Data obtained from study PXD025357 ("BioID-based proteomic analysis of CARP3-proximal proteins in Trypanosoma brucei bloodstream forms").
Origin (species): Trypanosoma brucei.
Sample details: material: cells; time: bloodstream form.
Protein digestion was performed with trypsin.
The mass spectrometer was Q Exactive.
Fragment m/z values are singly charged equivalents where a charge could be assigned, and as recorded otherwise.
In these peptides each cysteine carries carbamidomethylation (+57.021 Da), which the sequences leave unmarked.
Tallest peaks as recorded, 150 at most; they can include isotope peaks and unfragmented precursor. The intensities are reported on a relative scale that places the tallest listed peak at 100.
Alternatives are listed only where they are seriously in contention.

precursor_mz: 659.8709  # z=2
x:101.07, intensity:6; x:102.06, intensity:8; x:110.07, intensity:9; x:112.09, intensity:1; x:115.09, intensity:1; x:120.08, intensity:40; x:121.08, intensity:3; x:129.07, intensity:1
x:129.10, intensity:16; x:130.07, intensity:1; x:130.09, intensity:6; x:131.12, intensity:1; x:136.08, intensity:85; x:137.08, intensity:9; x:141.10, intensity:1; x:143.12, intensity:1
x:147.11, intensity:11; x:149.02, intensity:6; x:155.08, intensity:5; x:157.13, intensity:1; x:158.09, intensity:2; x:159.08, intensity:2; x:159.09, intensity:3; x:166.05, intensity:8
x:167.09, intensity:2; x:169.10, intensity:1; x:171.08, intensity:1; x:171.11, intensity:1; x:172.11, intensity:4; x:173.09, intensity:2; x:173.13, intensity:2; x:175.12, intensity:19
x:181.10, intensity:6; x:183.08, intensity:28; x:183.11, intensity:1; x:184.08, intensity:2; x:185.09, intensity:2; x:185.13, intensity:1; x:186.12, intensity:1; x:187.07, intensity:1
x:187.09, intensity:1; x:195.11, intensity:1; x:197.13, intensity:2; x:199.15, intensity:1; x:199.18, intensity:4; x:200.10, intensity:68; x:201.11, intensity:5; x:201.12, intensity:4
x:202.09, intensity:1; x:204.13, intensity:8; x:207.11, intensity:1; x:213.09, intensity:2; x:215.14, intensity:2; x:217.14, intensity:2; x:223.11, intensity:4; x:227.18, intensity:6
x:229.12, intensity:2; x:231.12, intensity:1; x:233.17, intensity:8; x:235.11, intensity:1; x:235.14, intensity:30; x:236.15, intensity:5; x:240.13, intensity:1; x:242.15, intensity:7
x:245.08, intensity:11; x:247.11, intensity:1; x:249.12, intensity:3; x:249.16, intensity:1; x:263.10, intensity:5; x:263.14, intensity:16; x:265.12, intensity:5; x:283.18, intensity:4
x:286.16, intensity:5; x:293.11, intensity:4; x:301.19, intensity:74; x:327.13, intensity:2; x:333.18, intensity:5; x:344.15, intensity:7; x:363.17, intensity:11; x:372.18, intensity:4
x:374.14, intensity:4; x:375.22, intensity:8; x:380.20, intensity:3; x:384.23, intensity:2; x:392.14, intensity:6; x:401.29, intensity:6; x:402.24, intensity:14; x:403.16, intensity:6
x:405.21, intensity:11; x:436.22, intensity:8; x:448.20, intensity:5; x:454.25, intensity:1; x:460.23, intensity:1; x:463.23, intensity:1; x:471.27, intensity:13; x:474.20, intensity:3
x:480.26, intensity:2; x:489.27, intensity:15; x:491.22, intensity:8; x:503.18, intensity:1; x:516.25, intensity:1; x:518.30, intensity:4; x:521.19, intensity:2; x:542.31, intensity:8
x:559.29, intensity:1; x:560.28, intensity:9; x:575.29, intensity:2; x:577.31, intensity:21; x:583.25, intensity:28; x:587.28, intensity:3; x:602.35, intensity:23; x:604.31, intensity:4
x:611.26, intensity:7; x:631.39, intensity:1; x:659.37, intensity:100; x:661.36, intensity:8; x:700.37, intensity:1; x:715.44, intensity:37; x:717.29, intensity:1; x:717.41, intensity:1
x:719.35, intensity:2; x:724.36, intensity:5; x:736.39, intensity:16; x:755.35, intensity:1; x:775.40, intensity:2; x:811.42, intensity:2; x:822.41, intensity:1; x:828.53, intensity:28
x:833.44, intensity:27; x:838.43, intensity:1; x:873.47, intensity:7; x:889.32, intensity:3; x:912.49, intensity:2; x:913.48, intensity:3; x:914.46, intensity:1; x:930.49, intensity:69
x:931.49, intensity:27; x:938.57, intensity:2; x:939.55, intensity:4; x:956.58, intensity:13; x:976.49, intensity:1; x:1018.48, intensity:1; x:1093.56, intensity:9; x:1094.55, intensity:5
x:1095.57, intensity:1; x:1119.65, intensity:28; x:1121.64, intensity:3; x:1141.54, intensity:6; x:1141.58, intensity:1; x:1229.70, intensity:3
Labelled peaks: 147.11 [y1], 204.13 [y2], 301.19 [y3], 402.24 [y4], 489.27 [y5], 602.35 [y6], 715.44 [y7], 828.53 [y8], 956.58 [y9], 1119.65 [y10], 200.10 [b2], 363.17 [b3], 491.22 [b4], 604.31 [b5], 129.10 [y1-H2O], 130.09 [y1-NH3], 186.12 [y2-H2O], 283.18 [y3-H2O], 384.23 [y4-H2O], 938.57 [y9-H2O], 939.55 [y9-NH3], 1229.70 [y11-H2O], 183.08 [b2-NH3], 474.20 [b4-NH3], 587.28 [b5-NH3], 700.37 [b6-NH3], 172.11 [a2], 155.08 [internal-PG], 173.13 [internal-LS-CO], 183.11 [internal-LS-H2O], 199.18 [internal-II-CO], 201.12 [internal-LS], 227.18 [internal-II], 242.15 [internal-QI], 405.21 [internal-YQI], 518.30 [internal-YQII], 101.07 [imm Q], 136.08 [imm Y], 137.08 [imm Y 13C], 184.08 [b2-NH3 13C], 201.11 [b2 13C]
Interpretation: AQYQIILSTPGK
Estimated confidence: 0.99
Formula: C60H99N15O18
Calculated mass: 1317.7293 Da
Precursor mass error: -1.5 ppm
Matched intensity: 44%
Backbone bonds with an ion: 10 of 11
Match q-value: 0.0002
Protein: Calpain-like cysteine peptidase, putative cysteine peptidase, Clan CA, family C2, putative (TB927.1.2100, Q4GZ11)
Observed mass: 1317.727 Da